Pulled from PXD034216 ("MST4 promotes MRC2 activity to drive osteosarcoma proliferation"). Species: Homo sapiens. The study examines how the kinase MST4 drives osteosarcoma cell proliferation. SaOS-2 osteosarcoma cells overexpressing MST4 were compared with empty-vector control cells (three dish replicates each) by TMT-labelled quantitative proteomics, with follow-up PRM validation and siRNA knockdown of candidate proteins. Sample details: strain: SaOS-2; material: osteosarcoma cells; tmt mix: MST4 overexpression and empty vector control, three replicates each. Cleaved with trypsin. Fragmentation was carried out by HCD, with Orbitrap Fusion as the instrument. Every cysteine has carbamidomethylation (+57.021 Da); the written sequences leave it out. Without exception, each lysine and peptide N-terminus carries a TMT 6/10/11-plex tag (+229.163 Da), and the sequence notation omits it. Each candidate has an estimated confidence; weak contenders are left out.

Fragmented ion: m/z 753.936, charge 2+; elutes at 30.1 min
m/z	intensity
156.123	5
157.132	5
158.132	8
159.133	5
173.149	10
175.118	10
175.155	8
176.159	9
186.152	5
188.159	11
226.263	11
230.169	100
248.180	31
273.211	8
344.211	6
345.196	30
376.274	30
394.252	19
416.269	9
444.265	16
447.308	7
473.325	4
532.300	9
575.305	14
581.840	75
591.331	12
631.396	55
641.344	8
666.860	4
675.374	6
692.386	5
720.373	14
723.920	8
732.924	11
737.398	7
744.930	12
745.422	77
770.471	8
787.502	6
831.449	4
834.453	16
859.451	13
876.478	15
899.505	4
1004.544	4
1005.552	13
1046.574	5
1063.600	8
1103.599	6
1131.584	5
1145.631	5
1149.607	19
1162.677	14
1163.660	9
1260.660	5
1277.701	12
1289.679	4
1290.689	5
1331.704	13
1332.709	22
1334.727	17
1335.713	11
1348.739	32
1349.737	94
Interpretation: DVFERPSAK
Assignment confidence: 99%
Chemical formula: C62[13C]8H113N15[15N]2O19
Monoisotopic mass: 1505.8608 Da
Matched intensity: 53%
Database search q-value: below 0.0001
Protein: Microfibrillar-associated protein 1 (MFAP1, P55081)
Taxon: Homo sapiens
Measured neutral mass: 1505.857 Da
Residues the ladder does not order: P6-S7
Peaks accounted for: whole tag = 230.169; parent-NH3++ = 745.422; y(8)++ = 581.840; y(4)+ = 631.396; y(1)+ = 376.274; b(1)+ = 345.196; y(5)++ = 394.252; b(2)+ = 444.265; b(5)+ = 876.478; y(8)+ = 1162.677; b(4)+ = 720.373; b(5)-NH3+ = 859.451; parent-H2O++ = 744.930; b(3)+ = 591.331; y(7)++ = 532.300; a(2)+ = 416.269; y(7)+ = 1063.600; y(5)-NH3+ = 770.471; y(2)+ = 447.308; y(5)+ = 787.502; a(8)+ = 1103.599; b(8)+ = 1131.584; y(7)-NH3+ = 1046.574; y(6)-NH3+ = 899.505